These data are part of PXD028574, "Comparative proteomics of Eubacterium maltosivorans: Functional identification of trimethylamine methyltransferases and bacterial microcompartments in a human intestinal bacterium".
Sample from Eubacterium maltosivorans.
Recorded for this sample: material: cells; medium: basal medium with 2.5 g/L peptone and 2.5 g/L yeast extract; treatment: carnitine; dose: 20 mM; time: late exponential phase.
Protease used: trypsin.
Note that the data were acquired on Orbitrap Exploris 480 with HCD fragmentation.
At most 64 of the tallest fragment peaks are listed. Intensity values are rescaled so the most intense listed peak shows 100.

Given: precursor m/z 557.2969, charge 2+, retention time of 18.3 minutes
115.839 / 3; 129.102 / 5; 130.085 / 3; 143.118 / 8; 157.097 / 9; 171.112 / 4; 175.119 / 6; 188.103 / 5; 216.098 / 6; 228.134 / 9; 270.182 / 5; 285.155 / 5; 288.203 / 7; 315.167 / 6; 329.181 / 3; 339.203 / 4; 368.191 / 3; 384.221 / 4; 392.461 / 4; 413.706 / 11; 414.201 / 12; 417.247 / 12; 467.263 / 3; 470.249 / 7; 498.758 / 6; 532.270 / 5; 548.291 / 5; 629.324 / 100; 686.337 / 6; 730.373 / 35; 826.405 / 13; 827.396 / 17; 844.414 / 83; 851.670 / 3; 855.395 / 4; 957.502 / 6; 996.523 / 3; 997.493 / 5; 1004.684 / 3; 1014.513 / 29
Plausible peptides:
1. VGINTPDELR [0.99]
Chemical formula: C47H80N14O17
Mass error: -3.0 ppm
Share of listed intensity explained: 93%
Bonds covered: 9 of 9
Organism: Eubacterium maltosivorans
Neutral mass: 1112.579 Da
Order not fixed by the main ion series: none
Assigned peaks:
175.119 y1
288.203 y2
417.247 y3
532.270 y4
629.324 y5
315.167 y5^2
730.373 y6
844.414 y7
957.502 y8
1014.513 y9
157.097 b2
270.182 b3
384.221 b4
826.405 b8
827.396 y7-NH3
413.706 y7-H2O^2
414.201 y7-NH3^2
470.249 y8-H2O^2
996.523 y9-H2O
997.493 y9-NH3
498.758 y9-H2O^2
467.263 b5-H2O
129.102 a2
548.291 parent-H2O^2
143.118 internal GI-CO
171.112 internal GI
188.103 internal NT-CO
216.098 internal NT
228.134 internal IN
285.155 internal GIN
329.181 internal INT